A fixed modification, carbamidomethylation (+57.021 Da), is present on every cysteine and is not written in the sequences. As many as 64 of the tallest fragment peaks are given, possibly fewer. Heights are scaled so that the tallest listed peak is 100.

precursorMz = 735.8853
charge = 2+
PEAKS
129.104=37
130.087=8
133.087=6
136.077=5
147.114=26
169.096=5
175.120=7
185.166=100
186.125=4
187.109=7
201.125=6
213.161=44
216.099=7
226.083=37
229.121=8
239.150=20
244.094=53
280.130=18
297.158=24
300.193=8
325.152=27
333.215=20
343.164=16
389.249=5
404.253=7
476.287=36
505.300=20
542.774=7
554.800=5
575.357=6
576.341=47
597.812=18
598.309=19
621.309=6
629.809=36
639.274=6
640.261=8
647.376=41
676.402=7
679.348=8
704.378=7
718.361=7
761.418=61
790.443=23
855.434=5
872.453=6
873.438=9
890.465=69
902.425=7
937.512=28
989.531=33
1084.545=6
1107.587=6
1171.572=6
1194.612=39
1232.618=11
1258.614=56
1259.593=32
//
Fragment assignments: {"y1": 147.11, "y3": 389.25, "y4": 476.29, "y5": 575.36, "y6": 676.40, "y7": 790.44, "y8": 937.51, "y9": 1084.55, "y9^2": 542.77, "y10": 1171.57, "y11": 1258.61, "y11^2": 629.81, "y12^2": 679.35, "b2": 213.16, "b3": 300.19, "y1-18": 129.10, "y1-17": 130.09, "y10-64": 1107.59, "y11-64": 1194.61, "y11-64^2": 597.81, "a2": 185.17, "y11-64^2 M+1": 598.31}
Possible peptides:
#1 IVSSM(+15.99)FNTVSNKK, highly likely
PTMs: oxidation on M5 | Calculated monoisotopic mass: 1469.7548 Da | Cleavages seen: 11 of 12 | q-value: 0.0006 | Observed mass: 1469.756 Da | Order not shown by the fragments: N11-K12

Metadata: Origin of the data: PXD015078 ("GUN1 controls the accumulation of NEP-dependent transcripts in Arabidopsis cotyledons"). In terms of species, the sample is from Arabidopsis thaliana. Recorded for this sample: strain: Col-0; genotype: wild type; material: seedlings (cotyledons); treatment: lincomycin; time: 6 days after sowing; extract: soluble protein fraction. Digestion was done with trypsin. The instrument in this experiment was Q Exactive.